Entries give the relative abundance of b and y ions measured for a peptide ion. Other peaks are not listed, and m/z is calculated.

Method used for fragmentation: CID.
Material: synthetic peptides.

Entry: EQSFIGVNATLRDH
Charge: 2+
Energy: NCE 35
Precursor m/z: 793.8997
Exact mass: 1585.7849
mz,abundance,label
258.108,16,b2
271.104,26,y2
345.140,16,b3
427.205,84,y3
463.246,3,y8²⁺
492.209,43,b4
540.289,87,y4
548.299,45,y10²⁺
605.293,42,b5
621.833,73,y11²⁺
641.337,156,y5
662.314,13,b6
665.349,181,y12²⁺
712.374,168,y6
716.365,21,b13²⁺
729.378,88,y13²⁺
826.417,533,y7
875.426,8,b8
925.485,131,y8
946.463,21,b9
982.506,999,y9
1047.510,12,b10
1095.591,272,y10
1160.595,12,b11
1242.659,55,y11
1316.696,62,b12
1329.691,88,y12
1431.723,131,b13
//

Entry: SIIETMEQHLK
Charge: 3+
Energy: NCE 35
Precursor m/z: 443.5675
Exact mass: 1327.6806
mz,abundance,label
147.113,16,y1
199.132,6,y3²⁺
201.123,999,b2
260.197,33,y2
263.161,8,y4²⁺
314.207,94,b3
327.682,5,y5²⁺
393.202,55,y6²⁺
397.256,32,y3
443.250,1,b4
443.726,1,y7²⁺
508.247,410,y8²⁺
525.314,36,y4
535.253,23,b9²⁺
544.298,11,b5
591.795,6,b10²⁺
621.332,93,y10²⁺
654.357,100,y5
675.338,5,b6
785.397,23,y6
804.381,3,b7
886.445,81,y7
932.439,1,b8
1015.488,2,y8
1069.498,1,b9
//

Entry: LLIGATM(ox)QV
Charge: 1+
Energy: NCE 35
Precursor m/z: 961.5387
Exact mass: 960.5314
mz,abundance,label
340.259,9,b3
393.180,219,y3
397.281,5,b4
468.318,41,b5
494.228,302,y4
565.265,75,y5
569.366,124,b6
622.286,469,y6
716.401,293,b7
735.371,999,y7
844.460,689,b8
848.455,36,y8
//

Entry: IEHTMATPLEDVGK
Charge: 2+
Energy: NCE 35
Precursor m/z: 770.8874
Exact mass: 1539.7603
mz,abundance,label
243.134,5,b2
303.203,50,y3
379.208,8,y7²⁺
380.193,115,b3
418.230,54,y4
441.213,12,b8²⁺
465.251,3,y9²⁺
481.241,138,b4
530.771,5,y10²⁺
547.272,34,y5
562.276,7,b10²⁺
581.295,9,y11²⁺
612.281,185,b5
619.790,26,b11²⁺
649.824,999,y12²⁺
660.356,22,y6
669.324,16,b12²⁺
683.318,228,b6
697.835,31,b13²⁺
714.345,70,y13²⁺
757.409,421,y7
784.366,145,b7
858.457,387,y8
881.419,9,b8
929.494,543,y9
994.503,38,b9
1060.534,375,y10
1123.545,64,b10
1161.582,370,y11
1238.572,71,b11
1298.641,45,y12
1337.641,71,b12
1394.662,24,b13
1427.683,2,y13
//

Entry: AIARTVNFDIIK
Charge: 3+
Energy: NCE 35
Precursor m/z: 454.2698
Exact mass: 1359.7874
mz,abundance,label
147.113,2,y1
185.128,94,b2
256.166,5,b3
257.161,3,b5²⁺
260.197,1,y2
306.695,56,b6²⁺
318.192,6,y5²⁺
363.716,16,b7²⁺
373.281,8,y3
375.213,23,y6²⁺
412.267,13,b4
424.747,4,y7²⁺
437.251,6,b8²⁺
488.308,15,y4
494.764,7,b9²⁺
513.314,4,b5
551.306,4,b10²⁺
553.322,31,y9²⁺
588.840,999,y10²⁺
607.848,3,b11²⁺
612.383,18,b6
635.376,25,y5
645.382,45,y11²⁺
726.426,6,b7
749.419,92,y6
848.488,1,y7
949.535,1,y8
988.521,2,b9
1101.605,2,b10
//

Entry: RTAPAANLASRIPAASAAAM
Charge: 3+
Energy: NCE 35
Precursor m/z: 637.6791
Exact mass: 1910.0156
mz,abundance,label
221.095,46,y2
249.145,1,b5²⁺
292.133,19,y3
329.193,1,b3
363.170,27,y4
398.227,18,b8²⁺
426.246,1,b4
433.746,21,b9²⁺
450.202,128,y5
477.262,6,b10²⁺
479.761,2,y10²⁺
497.283,2,b5
521.239,26,y6
523.277,5,y11²⁺
558.795,32,y12²⁺
568.320,3,b6
592.276,4,y7
611.854,530,b12²⁺
615.337,6,y13²⁺
660.381,11,b13²⁺
672.359,4,y14²⁺
682.363,11,b7
689.329,287,y8
695.899,132,b14²⁺
707.877,4,y15²⁺
731.418,780,b15²⁺
774.934,270,b16²⁺
795.447,8,b8
802.413,31,y9
810.452,273,b17²⁺
827.441,2,y18²⁺
845.971,999,b18²⁺
866.484,4,b9
877.965,1,y19²⁺
881.490,919,b19²⁺
953.516,1,b10
958.514,4,y10
1045.546,8,y11
1109.617,3,b11
1116.583,4,y12
//

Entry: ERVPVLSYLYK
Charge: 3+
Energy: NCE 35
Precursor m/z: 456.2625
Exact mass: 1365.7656
mz,abundance,label
143.579,3,b2²⁺
147.113,62,y1
193.113,4,b3²⁺
212.134,15,y3²⁺
241.640,169,b4²⁺
286.151,28,b2
291.174,246,b5²⁺
293.665,65,y4²⁺
310.176,203,y2
337.181,416,y5²⁺
347.716,714,b6²⁺
385.219,288,b3
391.232,336,b7²⁺
393.723,526,y6²⁺
423.260,226,y3
443.258,78,y7²⁺
482.272,45,b4
491.784,45,y8²⁺
529.306,197,b9²⁺
541.318,41,y9²⁺
581.341,790,b5
586.324,232,y4
610.837,105,b10²⁺
619.369,46,y10²⁺
673.356,999,y5
694.425,167,b6
781.457,33,b7
786.440,643,y6
885.508,7,y7
944.520,12,b8
982.561,1,y8
1057.604,2,b9
//

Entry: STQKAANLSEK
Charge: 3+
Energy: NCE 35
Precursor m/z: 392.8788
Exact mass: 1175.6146
mz,abundance,label
147.113,33,y1
182.097,1,y3²⁺
189.087,92,b2
223.124,2,b4²⁺
238.639,13,y4²⁺
258.642,11,b5²⁺
276.155,27,y2
294.161,17,b6²⁺
295.661,25,y5²⁺
317.146,11,b3
331.179,27,y6²⁺
351.182,21,b7²⁺
363.187,142,y3
407.725,17,b8²⁺
430.745,218,y8²⁺
445.241,18,b4
451.241,18,b9²⁺
476.271,60,y4
494.775,999,y9²⁺
515.762,69,b10²⁺
516.278,25,b5
545.299,40,y10²⁺
587.315,13,b6
590.314,45,y5
661.352,11,y6
701.358,15,b7
732.389,11,y7
814.442,2,b8
860.484,1,y8
901.474,2,b9
988.542,1,y9
//

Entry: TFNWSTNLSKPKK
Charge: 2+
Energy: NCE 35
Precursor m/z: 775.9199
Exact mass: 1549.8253
mz,abundance,label
249.123,113,b2
275.208,32,y2
363.166,151,b3
372.261,532,y3
458.285,140,y8²⁺
500.355,187,y4
549.246,261,b4
587.388,490,y5
590.293,105,b10²⁺
636.278,85,b5
638.820,44,b11²⁺
651.862,845,y11²⁺
700.472,295,y6
702.867,209,b12²⁺
725.396,137,y12²⁺
737.325,154,b6
814.515,183,y7
851.368,60,b7
915.562,461,y8
964.452,254,b8
1002.594,999,y9
1051.484,168,b9
1179.579,119,b10
1188.674,359,y10
1276.632,51,b11
1302.716,224,y11
1404.727,223,b12
//